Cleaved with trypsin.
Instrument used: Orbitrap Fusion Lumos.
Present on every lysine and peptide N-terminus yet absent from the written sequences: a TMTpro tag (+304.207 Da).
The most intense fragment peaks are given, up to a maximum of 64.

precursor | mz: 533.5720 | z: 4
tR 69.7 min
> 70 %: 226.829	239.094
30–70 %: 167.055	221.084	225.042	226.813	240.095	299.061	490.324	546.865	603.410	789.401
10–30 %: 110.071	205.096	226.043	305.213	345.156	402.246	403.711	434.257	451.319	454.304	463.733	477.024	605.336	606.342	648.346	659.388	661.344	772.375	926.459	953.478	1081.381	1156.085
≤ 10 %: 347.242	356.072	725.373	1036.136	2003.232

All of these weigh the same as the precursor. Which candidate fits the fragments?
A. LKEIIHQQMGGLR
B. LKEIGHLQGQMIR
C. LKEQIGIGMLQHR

Result: A, LKEIIHQQMGGLR. For the b and y ions, the match counts are 8 for A, 2 for B and 1 for C.

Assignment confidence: confident, 99%
Peak assignments:
  110.071 H immonium
  305.213 whole tag
  402.246 y4
  463.733 y8(2+)
  490.324 b3(2+)
  546.865 b4(2+)
  603.410 b5(2+)
  661.344 y6
  772.375 y7-NH3
  789.401 y7
  926.459 y8